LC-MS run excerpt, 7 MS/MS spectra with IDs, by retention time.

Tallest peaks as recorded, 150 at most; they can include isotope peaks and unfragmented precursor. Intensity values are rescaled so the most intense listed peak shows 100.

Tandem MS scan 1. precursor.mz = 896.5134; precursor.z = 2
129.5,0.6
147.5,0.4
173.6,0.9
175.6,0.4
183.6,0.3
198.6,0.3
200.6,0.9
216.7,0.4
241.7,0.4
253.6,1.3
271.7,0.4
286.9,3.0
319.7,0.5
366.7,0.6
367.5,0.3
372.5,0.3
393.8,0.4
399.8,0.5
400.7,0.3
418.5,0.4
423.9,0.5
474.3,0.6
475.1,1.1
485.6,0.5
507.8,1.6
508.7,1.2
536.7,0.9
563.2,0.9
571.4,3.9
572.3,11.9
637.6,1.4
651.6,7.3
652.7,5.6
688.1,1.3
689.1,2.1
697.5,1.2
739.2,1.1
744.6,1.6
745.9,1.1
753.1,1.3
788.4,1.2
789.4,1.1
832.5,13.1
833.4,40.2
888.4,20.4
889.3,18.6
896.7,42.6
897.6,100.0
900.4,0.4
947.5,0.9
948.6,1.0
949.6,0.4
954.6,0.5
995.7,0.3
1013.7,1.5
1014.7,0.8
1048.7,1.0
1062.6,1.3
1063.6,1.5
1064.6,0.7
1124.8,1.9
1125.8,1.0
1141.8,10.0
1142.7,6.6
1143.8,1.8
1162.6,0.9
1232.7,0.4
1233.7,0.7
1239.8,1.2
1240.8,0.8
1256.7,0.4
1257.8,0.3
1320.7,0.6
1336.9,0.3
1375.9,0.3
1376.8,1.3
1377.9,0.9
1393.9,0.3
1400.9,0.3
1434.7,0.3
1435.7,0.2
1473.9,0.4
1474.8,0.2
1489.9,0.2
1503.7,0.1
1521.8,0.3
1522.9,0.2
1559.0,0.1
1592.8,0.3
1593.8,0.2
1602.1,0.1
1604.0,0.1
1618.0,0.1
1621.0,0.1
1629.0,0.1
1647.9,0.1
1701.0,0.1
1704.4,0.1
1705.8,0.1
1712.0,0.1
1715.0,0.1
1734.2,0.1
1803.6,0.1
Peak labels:
m/z 744.6: y7
m/z 1141.8: y11
m/z 571.4: y11++
m/z 697.5: y13++ +HD
m/z 651.6: b6
m/z 1048.7: b10
m/z 688.1: b13++ +GIR
m/z 1124.8: y11-NH3
m/z 1239.8: y12-NH3
m/z 1376.8: y13-NH3
m/z 1125.8: y11-NH3 iso1
m/z 1142.7: y11 iso1
m/z 1240.8: y12-NH3 iso1
m/z 1377.9: y13-NH3 iso1
Top hit: TALIHDGLARGIREAAK
P(correct): 90%
Mods: none
Share of listed intensity explained: 12%

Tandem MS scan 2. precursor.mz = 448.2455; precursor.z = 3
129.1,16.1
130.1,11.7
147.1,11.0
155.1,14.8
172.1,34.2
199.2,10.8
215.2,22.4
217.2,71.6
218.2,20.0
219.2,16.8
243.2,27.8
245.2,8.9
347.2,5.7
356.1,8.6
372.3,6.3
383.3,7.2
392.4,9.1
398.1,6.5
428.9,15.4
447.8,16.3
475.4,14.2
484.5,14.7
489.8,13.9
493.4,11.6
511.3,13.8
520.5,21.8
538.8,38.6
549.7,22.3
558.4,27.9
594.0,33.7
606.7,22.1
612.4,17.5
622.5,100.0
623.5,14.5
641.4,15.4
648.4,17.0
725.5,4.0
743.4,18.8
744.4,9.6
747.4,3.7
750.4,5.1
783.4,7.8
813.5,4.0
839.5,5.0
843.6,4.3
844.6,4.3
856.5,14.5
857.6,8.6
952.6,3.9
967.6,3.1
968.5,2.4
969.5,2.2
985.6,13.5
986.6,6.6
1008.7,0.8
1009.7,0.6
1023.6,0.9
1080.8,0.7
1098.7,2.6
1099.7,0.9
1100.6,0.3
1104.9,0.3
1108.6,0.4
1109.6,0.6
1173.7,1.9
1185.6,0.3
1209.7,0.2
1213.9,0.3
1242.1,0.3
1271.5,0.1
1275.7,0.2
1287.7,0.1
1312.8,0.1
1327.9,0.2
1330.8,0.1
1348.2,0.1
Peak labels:
m/z 147.1: y1 +K
m/z 218.2: y2 +A
m/z 347.2: y3 +E
m/z 475.4: y4 +K
m/z 612.4: y5 +H
m/z 743.4: y6 +M
m/z 372.3: y6++
m/z 856.5: y7 +I
m/z 428.9: y7++
m/z 985.6: y8 +E
m/z 493.4: y8++
m/z 1098.7: y9 +L
m/z 549.7: y9++
m/z 606.7: y10++ +I
m/z 245.2: b2 +MI
m/z 129.1: y1-H2O
m/z 725.5: y6-H2O
m/z 839.5: y7-NH3
m/z 967.6: y8-H2O
m/z 484.5: y8-H2O++
m/z 489.8: b8-H2O++
m/z 217.2: a2
m/z 744.4: y6 iso1
m/z 857.6: y7 iso1
m/z 986.6: y8 iso1
m/z 1099.7: y9 iso1
Top hit: MILEIMHKEAK
P(correct): 99%
Mods: none
Share of listed intensity explained: 41%

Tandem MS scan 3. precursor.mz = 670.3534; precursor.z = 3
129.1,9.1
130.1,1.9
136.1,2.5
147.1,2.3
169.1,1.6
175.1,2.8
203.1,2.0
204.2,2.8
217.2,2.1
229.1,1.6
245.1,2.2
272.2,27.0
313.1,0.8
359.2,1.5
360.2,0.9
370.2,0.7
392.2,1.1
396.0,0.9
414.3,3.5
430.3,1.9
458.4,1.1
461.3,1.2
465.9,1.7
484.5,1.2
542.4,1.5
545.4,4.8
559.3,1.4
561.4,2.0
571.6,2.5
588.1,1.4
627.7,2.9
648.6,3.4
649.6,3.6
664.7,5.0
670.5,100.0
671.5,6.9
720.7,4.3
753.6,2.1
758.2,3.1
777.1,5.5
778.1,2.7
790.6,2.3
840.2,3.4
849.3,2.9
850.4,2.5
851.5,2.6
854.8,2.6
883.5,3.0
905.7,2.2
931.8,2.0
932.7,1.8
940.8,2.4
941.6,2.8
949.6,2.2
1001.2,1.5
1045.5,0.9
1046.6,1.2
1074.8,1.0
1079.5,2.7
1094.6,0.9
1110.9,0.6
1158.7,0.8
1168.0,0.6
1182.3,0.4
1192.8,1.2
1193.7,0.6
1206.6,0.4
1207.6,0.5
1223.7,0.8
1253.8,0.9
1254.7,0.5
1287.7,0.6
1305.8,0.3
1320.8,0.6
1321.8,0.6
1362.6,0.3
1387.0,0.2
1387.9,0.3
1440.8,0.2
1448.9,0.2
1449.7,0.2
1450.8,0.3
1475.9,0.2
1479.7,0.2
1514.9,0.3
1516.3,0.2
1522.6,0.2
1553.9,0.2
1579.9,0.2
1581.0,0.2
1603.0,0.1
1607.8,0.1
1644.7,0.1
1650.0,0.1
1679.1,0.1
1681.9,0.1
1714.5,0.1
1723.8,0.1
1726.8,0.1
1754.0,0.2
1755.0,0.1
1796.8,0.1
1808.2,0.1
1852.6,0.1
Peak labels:
m/z 147.1: y1 +K
m/z 204.2: y2 +G
m/z 414.3: y4 +PL
m/z 561.4: y5 +M(ox)
m/z 465.9: y8++ +LQK
m/z 1045.5: y9 +D
m/z 1158.7: y10 +I
m/z 1287.7: y11 +E
m/z 1450.8: y12 +Y
m/z 484.5: y12+++
m/z 790.6: y13++ +E
m/z 840.2: y14++ +V
m/z 905.7: y15++ +M
m/z 940.8: y16++ +A
m/z 627.7: y16+++
m/z 430.3: b4
m/z 559.3: b5 +E
m/z 851.5: b7 +YE
m/z 1079.5: b9 +ID
m/z 1192.8: b10 +L
m/z 1320.8: b11 +Q
m/z 129.1: y1-H2O
m/z 313.1: b3-H2O
m/z 542.4: b5-NH3
m/z 664.7: precursor-H2O+++
m/z 136.1: imm. Y
m/z 1193.7: b10 iso1
m/z 1321.8: b11 iso1
Top hit: KAMVEYEIDLQKM(ox)PLGK
P(correct): 99%
Mods: oxidation on M13
Share of listed intensity explained: 21%

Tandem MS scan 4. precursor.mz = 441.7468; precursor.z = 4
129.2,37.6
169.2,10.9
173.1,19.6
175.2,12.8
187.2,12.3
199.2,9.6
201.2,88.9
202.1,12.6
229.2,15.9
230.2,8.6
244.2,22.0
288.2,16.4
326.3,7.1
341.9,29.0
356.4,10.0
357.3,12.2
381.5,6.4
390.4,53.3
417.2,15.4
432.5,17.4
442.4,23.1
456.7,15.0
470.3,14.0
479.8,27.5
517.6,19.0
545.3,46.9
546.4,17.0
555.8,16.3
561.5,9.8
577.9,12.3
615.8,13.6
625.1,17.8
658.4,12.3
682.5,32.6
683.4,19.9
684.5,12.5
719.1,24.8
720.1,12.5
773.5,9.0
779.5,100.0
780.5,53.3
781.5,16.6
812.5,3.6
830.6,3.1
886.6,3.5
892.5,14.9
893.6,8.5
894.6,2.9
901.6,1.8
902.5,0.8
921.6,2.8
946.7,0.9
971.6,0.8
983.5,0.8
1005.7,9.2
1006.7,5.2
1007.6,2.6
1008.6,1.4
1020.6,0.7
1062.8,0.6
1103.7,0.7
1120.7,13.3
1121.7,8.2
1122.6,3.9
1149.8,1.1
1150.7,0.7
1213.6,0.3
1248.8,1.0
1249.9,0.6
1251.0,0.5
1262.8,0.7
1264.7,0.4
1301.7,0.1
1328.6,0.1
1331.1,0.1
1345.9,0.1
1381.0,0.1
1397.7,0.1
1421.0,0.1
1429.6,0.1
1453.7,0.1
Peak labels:
m/z 175.2: y1 +R
m/z 288.2: y2 +L
m/z 417.2: y3 +E
m/z 545.3: y4 +Q
m/z 682.5: y5 +H
m/z 341.9: y5++
m/z 779.5: y6 +P
m/z 390.4: y6++
m/z 892.5: y7 +L
m/z 1005.7: y8 +L
m/z 1120.7: y9 +D
m/z 625.1: y10++ +K
m/z 719.1: y12++ +ST
m/z 479.8: y12+++
m/z 517.6: y13+++ +I
m/z 555.8: y14+++ +D
m/z 187.2: a2
m/z 546.4: y4 iso1
m/z 780.5: y6 iso1
m/z 893.6: y7 iso1
m/z 1006.7: y8 iso1
m/z 1121.7: y9 iso1
Top hit: VDISTKDLLPHQELR
P(correct): 99%
Mods: none
Share of listed intensity explained: 53%

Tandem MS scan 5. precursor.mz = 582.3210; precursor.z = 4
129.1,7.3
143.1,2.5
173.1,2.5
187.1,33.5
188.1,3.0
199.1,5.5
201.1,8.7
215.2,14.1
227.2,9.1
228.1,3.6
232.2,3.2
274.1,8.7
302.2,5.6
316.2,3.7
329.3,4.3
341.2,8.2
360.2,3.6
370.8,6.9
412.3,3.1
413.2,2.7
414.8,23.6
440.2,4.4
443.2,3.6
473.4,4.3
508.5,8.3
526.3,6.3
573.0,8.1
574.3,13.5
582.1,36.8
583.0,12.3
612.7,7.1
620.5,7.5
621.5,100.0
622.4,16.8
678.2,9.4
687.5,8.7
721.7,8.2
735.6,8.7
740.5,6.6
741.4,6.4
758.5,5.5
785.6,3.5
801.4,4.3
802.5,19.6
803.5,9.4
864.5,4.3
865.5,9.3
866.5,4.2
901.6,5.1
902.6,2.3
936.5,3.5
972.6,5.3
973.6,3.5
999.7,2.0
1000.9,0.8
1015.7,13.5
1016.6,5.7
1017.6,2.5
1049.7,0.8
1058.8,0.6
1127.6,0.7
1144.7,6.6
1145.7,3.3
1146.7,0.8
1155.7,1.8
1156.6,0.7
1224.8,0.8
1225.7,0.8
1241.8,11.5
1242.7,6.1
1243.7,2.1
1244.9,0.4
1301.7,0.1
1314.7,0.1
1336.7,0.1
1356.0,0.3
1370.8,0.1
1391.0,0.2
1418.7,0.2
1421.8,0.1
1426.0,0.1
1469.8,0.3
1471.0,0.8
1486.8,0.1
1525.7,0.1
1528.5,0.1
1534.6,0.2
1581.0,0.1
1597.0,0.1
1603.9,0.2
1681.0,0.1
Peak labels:
m/z 232.2: y2 +GR
m/z 360.2: y3 +K
m/z 473.4: y4 +L
m/z 574.3: y5 +T
m/z 687.5: y6 +I
m/z 802.5: y7 +D
m/z 901.6: y8 +V
m/z 1015.7: y9 +N
m/z 508.5: y9++
m/z 1144.7: y10 +E
m/z 573.0: y10++
m/z 1241.8: y11 +P
m/z 621.5: y11++
m/z 414.8: y11+++
m/z 678.2: y12++ +I
m/z 1469.8: y13 +D
m/z 735.6: y13++
m/z 215.2: b2 +TI
m/z 758.5: b7
m/z 972.6: b9 +VD
m/z 740.5: b7-H2O
m/z 187.1: a2
m/z 803.5: y7 iso1
m/z 902.6: y8 iso1
m/z 973.6: b9 iso1
m/z 1016.6: y9 iso1
m/z 1145.7: y10 iso1
m/z 1242.7: y11 iso1
Top hit: TILSNQTVDIPENVDITLKGR
P(correct): 99%
Mods: none
Share of listed intensity explained: 59%

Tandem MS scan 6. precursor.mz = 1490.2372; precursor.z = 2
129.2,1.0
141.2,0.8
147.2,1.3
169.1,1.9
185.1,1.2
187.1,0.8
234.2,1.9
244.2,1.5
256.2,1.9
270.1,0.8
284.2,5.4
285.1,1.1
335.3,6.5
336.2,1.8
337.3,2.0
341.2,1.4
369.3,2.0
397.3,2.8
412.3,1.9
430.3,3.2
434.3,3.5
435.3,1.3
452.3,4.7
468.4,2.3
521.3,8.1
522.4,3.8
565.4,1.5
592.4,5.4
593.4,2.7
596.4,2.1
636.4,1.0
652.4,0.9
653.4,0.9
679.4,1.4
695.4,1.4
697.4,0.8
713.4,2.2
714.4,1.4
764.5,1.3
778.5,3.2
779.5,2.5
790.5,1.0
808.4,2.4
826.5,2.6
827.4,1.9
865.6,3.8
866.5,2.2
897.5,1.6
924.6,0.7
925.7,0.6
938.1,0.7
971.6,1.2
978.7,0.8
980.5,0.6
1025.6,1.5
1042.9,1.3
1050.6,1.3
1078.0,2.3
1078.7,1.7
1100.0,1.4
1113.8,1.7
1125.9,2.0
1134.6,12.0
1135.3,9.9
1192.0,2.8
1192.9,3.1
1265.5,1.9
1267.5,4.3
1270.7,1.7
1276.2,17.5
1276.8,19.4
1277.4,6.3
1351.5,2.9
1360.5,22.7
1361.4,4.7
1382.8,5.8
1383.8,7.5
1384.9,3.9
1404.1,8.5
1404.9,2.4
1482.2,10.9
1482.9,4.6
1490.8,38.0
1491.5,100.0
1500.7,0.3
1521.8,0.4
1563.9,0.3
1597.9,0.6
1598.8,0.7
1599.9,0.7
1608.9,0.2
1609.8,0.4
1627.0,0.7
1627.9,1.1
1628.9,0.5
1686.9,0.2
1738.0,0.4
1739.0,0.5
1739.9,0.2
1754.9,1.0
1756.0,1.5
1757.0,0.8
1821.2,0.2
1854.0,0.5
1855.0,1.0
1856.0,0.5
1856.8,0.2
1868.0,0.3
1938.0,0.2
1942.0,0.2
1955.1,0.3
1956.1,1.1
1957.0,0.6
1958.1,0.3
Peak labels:
m/z 335.3: y3 +TSK
m/z 434.3: y4 +V
m/z 521.3: y5 +S
m/z 592.4: y6 +A
m/z 778.5: y7 +W
m/z 865.6: y8 +S
m/z 1113.8: y10 +TF
m/z 1382.8: y12 +LR
m/z 1627.0: y14 +ED
m/z 1754.9: y15 +Q
m/z 1854.0: y16 +V
m/z 1955.1: y17 +T
m/z 1078.0: y19++ +AQ
m/z 1134.6: y20++ +I
m/z 1192.0: y21++ +D
m/z 430.3: b5
m/z 713.4: b8 +PAD
m/z 826.5: b9 +I
m/z 897.5: b10 +A
m/z 1025.6: b11 +Q
m/z 1597.9: b16
m/z 129.2: y1-H2O
m/z 1608.9: y14-H2O
m/z 1938.0: y17-NH3
m/z 244.2: b3-H2O
m/z 341.2: b4-H2O
m/z 412.3: b5-H2O
m/z 695.4: b8-H2O
m/z 808.4: b9-H2O
m/z 1482.2: precursor-NH3++
m/z 435.3: y4 iso1
m/z 522.4: y5 iso1
m/z 593.4: y6 iso1
m/z 866.5: y8 iso1
m/z 1598.8: b16 iso1
Top hit: SSSPAPADIAQTVQEDLRTFSWASVTSK
P(correct): 99%
Mods: none
Share of listed intensity explained: 23%

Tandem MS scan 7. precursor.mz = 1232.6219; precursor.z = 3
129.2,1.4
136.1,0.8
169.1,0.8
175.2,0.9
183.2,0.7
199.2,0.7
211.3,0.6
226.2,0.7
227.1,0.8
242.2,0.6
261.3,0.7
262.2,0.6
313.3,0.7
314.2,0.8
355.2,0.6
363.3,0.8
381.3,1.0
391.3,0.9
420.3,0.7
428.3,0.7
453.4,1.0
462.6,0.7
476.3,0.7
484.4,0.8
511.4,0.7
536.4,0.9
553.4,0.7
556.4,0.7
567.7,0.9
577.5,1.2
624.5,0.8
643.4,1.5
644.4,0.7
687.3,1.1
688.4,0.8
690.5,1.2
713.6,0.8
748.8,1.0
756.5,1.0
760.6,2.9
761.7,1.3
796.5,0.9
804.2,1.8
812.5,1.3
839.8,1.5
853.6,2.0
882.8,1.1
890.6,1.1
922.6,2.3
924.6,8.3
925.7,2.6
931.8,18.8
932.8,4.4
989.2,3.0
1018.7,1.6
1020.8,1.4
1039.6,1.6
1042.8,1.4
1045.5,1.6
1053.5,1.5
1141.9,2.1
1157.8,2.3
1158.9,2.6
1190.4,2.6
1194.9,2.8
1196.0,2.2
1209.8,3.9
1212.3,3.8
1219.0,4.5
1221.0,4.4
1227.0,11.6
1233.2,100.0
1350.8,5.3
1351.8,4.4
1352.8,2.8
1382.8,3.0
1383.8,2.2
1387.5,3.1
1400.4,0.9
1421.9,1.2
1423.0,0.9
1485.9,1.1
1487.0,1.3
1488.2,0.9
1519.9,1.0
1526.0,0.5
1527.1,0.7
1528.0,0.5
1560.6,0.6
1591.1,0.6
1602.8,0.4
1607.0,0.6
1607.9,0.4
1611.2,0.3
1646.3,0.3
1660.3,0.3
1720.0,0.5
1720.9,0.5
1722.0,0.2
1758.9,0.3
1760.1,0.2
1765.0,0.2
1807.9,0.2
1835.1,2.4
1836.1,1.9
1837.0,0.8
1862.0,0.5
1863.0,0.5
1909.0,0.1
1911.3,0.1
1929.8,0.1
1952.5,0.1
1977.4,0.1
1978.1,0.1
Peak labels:
m/z 175.2: y1 +R
m/z 363.3: y3 +TS
m/z 476.3: y4 +L
m/z 577.5: y5 +T
m/z 690.5: y6 +L
m/z 1039.6: y9 +DAY
m/z 1382.8: y13
m/z 1519.9: y14 +H
m/z 760.6: y14++
m/z 1607.0: y15 +S
m/z 804.2: y15++
m/z 1765.0: y17 +SA
m/z 1862.0: y18 +P
m/z 931.8: y18++
m/z 989.2: y19++ +D
m/z 1053.5: y20++ +E
m/z 1018.7: y29+++
m/z 428.3: b4
m/z 556.4: b5 +Q
m/z 643.4: b6 +S
m/z 624.5: b12++
m/z 1591.1: b15 +ETL
m/z 1720.0: b16 +E
m/z 1835.1: b17 +D
m/z 1045.5: b20++ +PSA
m/z 1157.8: b22++ +SH
m/z 1560.6: b30++
m/z 922.6: y18-H2O++
m/z 924.6: y8 or b9
m/z 1227.0: precursor-H2O+++
m/z 136.1: imm. Y
m/z 644.4: b6 iso1
m/z 1383.8: y13 iso1
m/z 1607.9: y15 iso1
m/z 1720.9: b16 iso1
m/z 1836.1: b17 iso1
m/z 1863.0: y18 iso1
Top hit: (ac)-TARGQSPLAPLLETLEDPSASHGGQTDAYLTLTSR
P(correct): 98%
Mods: acetylation on the N-terminus
Share of listed intensity explained: 29%

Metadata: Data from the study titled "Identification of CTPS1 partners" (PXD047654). The sample material stems from Homo sapiens. Sample details: strain: HEK293T; material: cells; extract: GFP-Trap immunoprecipitate, on-bead tryptic digest. Digest: trypsin. Acquired on Orbitrap Fusion with HCD. Low-resolution MS/MS; allow 0.5 m/z on fragment masses.